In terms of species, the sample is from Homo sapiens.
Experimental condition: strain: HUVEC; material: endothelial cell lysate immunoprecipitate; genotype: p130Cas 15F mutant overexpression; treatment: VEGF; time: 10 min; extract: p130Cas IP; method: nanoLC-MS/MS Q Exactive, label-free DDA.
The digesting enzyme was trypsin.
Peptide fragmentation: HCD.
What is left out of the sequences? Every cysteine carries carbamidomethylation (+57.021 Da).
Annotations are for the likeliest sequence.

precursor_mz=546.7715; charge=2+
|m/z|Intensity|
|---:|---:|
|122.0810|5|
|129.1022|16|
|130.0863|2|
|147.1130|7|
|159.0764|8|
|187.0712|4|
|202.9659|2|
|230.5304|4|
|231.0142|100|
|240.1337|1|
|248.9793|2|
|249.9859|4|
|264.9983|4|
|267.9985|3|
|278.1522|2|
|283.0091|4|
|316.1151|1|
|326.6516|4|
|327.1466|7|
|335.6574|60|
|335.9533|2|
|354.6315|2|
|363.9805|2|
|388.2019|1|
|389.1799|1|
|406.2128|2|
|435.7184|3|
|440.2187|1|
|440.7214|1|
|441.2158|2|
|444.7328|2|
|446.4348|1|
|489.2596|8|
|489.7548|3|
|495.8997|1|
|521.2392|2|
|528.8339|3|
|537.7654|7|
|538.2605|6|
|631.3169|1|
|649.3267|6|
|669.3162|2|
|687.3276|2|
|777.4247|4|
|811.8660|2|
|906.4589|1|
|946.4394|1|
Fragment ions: 147.1130: y_1, 278.1522: y_2, 406.2128: y_3, 521.2392: y_4, 649.3267: y_5, 777.4247: y_6, 906.4589: y_7, 489.2596: y_8²⁺, 187.0712: b_2, 316.1151: b_3, 687.3276: b_6, 946.4394: b_8, 129.1022: y_1-H2O, 130.0863: y_1-NH3, 388.2019: y_3-H2O, 389.1799: y_3-NH3, 631.3169: y_5-H2O, 444.7328: y_7-H2O²⁺, 669.3162: b_6-H2O, 335.6574: b_6-NH3²⁺, 159.0764: a_2, 537.7654: precursor-H2O²⁺, 538.2605: precursor-NH3²⁺
Possible identities: {"DAEKKDQMK": "very high"}
Mods: none
Formula: C44H77N13O17S
Calculated mass: 1091.5281 Da
Precursor mass error: +0.3 ppm
Source protein: Protein flightless-1 homolog (FLII, Q13045)
Location: 866-874
Organism: Homo sapiens
Order taken from the database: none